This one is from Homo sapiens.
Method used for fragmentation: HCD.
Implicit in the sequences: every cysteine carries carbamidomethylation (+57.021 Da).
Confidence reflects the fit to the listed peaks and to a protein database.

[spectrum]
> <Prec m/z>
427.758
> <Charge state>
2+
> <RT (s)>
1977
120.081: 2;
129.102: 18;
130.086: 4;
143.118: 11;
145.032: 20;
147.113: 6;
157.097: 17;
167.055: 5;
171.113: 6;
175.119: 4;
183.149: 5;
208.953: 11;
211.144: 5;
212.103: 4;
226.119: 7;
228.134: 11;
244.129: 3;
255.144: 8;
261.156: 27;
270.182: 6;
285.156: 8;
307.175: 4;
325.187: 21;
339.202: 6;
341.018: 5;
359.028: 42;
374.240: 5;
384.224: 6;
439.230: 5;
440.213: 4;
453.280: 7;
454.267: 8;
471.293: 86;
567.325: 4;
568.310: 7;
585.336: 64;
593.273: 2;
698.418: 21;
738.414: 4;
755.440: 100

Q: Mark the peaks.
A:
147.11 → y1
261.16 → y2
374.24 → y3
471.29 → y4
585.34 → y5
698.42 → y6
755.44 → y7
157.10 → b2
270.18 → b3
384.22 → b4
130.09 → y1-NH3
244.13 → y2-NH3
453.28 → y4-H2O
454.27 → y4-NH3
568.31 → y5-NH3
738.41 → y7-NH3
129.10 → a2
143.12 → internal GI-CO
171.11 → internal GI
183.15 → internal PL-CO
211.14 → internal PL
212.10 → internal NP
228.13 → internal IN
285.16 → internal GIN
325.19 → internal INP
439.23 → internal NPLN

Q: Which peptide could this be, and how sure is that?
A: VGINPLNK [99%]

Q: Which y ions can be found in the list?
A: y1, y2, y3, y4, y5, y6 and y7.

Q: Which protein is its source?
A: C-type lectin domain family 4 member E (CLEC4E, Q9ULY5), residues 208 to 215.